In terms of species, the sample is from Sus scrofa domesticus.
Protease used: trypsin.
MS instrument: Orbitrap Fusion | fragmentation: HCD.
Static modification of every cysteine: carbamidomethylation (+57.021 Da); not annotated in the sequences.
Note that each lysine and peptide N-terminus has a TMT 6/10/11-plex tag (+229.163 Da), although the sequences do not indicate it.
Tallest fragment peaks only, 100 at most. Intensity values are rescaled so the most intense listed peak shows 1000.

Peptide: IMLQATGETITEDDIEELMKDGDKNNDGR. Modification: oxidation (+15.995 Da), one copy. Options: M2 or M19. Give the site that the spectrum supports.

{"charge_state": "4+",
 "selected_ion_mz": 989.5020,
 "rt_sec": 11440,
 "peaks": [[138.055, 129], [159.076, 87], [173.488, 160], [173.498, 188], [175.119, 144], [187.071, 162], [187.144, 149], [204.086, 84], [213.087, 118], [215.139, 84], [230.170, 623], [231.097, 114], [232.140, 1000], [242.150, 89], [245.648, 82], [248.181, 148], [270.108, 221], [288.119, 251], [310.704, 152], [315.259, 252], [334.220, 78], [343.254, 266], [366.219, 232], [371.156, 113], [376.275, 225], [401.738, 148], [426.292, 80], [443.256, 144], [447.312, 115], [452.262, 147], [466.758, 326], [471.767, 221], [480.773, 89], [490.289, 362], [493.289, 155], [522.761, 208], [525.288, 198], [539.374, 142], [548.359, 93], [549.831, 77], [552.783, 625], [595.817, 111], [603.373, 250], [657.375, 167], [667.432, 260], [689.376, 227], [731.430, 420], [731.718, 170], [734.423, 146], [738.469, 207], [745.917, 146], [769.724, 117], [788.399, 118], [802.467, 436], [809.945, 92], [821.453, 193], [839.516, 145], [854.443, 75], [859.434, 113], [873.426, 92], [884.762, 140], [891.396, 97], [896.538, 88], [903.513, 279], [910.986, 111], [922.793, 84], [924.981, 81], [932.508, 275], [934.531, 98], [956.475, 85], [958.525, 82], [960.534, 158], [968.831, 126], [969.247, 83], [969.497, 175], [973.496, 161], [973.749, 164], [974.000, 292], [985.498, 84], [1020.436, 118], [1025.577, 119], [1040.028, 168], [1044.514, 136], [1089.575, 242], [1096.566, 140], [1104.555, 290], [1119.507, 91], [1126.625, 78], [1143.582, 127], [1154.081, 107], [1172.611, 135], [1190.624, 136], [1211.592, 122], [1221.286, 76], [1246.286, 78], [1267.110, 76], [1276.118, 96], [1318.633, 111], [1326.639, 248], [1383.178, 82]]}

The modified site is M2, giving IM(+15.99)LQATGETITEDDIEELMKDGDKNNDGR. Supporting ion data: b2+ at 490.289, b4+ at 731.430 and b5+ at 802.467. Fit: M2, not M19.

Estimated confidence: 0.99
Annotation: 159.076: int. TG, 175.119: y1+, 187.071: int. GE, 187.144: int. TI-CO, 213.087: int. ET-H2O, 215.139: int. TI, 230.170: whole tag, 231.097: int. ET, 232.140: y2+, 242.150: int. LQ, 270.108: int. TGE-H2O, 288.119: int. TGE, 315.259: a1+, 343.254: b1+, 426.292: b2-CH4SO+, 466.758: y6++, 490.289: b2+, 539.374: b3-CH4SO+, 552.783: y8++, 603.373: b3+, 667.432: b4-CH4SO+, 731.430: b4+, 738.469: b5-CH4SO+, 769.724: y16+++, 802.467: b5+, 839.516: b6-CH4SO+, 854.443: y11++, 884.762: y19+++, 896.538: b7-CH4SO+, 903.513: b6+, 910.986: y12++, 932.508: y6+, 960.534: b7+, 973.496: p-CH4SO++++, 973.749: p-CH4SO++++ M+1, 974.000: p-CH4SO++++ M+2, 1025.577: b8-CH4SO+, 1040.028: y14++, 1089.575: b8+, 1096.566: y15++, 1104.555: y8+, 1126.625: b9-CH4SO+, 1154.081: y16++, 1172.611: b9-H2O+, 1190.624: b9+, 1211.592: y17++, 1267.110: y18-H2O++, 1276.118: y18++, 1326.639: y19++, 1383.178: y20++